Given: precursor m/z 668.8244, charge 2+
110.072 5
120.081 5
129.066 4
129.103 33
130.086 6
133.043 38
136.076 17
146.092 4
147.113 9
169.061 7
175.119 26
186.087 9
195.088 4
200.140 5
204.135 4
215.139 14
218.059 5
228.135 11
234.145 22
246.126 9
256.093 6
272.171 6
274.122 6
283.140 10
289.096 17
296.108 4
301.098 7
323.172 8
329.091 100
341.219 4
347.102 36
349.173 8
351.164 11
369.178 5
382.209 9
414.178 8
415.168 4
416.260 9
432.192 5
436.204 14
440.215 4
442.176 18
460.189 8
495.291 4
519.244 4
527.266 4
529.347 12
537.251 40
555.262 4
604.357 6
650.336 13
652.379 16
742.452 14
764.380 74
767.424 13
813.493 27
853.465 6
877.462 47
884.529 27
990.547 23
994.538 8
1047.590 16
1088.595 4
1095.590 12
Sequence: EGC[Carbamidomethyl]LINITSDSK [0.99]
Mods: carbamidomethylation on C3
Formula: C54H93N15O22S
Share of listed intensity explained: 61%
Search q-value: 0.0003
Protein's organism: Brachypodium distachyon
Measured neutral mass: 1335.634 Da
Order not fixed by the main ion series: E1-C3
Marked peaks: 329.091 [b3-H2O], 764.380 [y7], 877.462 [y8], 537.251 [y5], 133.043 [C(cam) immonium], 347.102 [b3], 129.103 [y1-H2O], 990.547 [y9], 234.145 [y2], 442.176 [b4-H2O], 215.139 [internal IT], 436.204 [y4], 650.336 [y6], 228.135 [internal IN], 246.126 [internal C[Carbamidomethyl]L-CO], 147.113 [y1], 349.173 [y3], 460.189 [b4], 169.061 [b2-H2O], 274.122 [internal C[Carbamidomethyl]L], 130.086 [y1-NH3], 432.192 [a4], 218.059 [internal GC[Carbamidomethyl]], 200.140 [internal IN-CO], 555.262 [b5-H2O], 341.219 [internal LIN], 519.244 [y5-H2O]

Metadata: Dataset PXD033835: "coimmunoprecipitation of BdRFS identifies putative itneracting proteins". Sample: Brachypodium distachyon. The proteins underwent trypsin digestion. Analysis was carried out on Q Exactive HF. Where isotope peaks gave a fragment's charge, it was converted to its singly charged m/z.